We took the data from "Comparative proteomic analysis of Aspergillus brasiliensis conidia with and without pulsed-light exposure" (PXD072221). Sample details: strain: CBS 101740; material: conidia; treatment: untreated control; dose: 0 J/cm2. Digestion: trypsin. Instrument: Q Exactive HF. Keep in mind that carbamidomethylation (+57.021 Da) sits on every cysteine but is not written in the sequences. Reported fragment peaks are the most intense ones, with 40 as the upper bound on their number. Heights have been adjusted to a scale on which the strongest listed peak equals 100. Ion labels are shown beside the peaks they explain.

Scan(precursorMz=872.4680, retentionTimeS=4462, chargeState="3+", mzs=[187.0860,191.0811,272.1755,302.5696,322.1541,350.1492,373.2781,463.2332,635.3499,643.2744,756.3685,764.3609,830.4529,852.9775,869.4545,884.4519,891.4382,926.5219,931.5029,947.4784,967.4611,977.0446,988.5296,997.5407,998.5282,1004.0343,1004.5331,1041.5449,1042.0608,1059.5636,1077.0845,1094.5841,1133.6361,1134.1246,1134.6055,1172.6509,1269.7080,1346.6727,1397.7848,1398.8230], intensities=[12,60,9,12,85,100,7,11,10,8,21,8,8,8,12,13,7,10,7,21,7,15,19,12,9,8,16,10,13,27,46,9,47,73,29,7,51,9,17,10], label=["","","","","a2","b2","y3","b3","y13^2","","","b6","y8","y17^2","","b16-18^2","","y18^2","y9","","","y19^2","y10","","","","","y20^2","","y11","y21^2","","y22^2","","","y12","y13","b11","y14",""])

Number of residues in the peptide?
It has 24 residues.

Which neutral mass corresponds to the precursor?
2614.382 Da = 3 × (m/z − 1.00728).

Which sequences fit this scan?
YWIAETFGHLKPLAGTGEAAELIK (99%)

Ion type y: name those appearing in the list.
y3, y8, y9, y10, y11, y12, y13, y14, y17, y18, y19, y20, y21 and y22.

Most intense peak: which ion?
It is b2 at m/z 350.1492: the first 2 residues (YW), charge 1+.

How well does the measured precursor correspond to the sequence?
m/z calculated: 872.4671. Resulting error: +1.0 ppm.

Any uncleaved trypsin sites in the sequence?
No missed sites.